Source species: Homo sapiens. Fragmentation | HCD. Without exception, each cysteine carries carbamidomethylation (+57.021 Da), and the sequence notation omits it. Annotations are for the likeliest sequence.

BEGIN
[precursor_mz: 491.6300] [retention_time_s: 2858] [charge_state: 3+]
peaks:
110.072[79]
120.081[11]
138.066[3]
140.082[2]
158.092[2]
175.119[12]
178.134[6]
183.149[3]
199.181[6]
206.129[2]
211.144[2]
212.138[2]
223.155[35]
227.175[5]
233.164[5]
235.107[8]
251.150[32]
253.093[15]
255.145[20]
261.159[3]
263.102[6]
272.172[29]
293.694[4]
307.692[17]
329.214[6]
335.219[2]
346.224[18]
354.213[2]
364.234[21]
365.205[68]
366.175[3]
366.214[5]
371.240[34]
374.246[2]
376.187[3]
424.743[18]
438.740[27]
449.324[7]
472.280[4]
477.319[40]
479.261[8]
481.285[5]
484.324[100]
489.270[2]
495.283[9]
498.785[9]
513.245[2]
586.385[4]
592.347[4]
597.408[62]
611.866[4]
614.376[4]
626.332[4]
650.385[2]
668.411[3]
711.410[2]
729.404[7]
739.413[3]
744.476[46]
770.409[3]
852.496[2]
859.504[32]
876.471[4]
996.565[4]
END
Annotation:
y1 +R: 175.119
y2 +P: 272.172
y3 +V: 371.240
y4 +L: 484.324
y5 +L: 597.408
y6 +F: 744.476
y7 +D: 859.504
y8 +H: 996.565
y8(2+): 498.785
y10(2+) +LL: 611.866
y11(2+) +I: 668.411
b2 +HI: 251.150
b3 +L: 364.234
b4 +L: 477.319
b5 +H: 614.376
b5(2+): 307.692
b6 +D: 729.404
b6(2+): 365.205
b7 +F: 876.471
b7(2+): 438.740
b8(2+) +L: 495.283
y1-NH3: 158.092
y2-NH3: 255.145
y3-NH3: 354.213
b3-H2O: 346.224
b10-H2O(2+): 592.347
a2: 223.155
a4: 449.324
a5: 586.385
IL-CO internal: 199.181
IL internal: 227.175
FL-CO internal: 233.164
DF-CO internal: 235.107
HD internal: 253.093
FL internal: 261.159
DF internal: 263.102
LHD internal: 366.175
FLL internal: 374.246
DFL internal: 376.187
LLHD internal: 479.261
DFLL internal: 489.270
LHDF internal: 513.245
imm(H): 110.072
imm(F): 120.081
ID: HILLHDFLLVPR - 99%
Error: +1.2 ppm
Share of listed intensity explained: 91%
Protein match: Lysosomal alpha-glucosidase (GAA, P10253)
Organism: Homo sapiens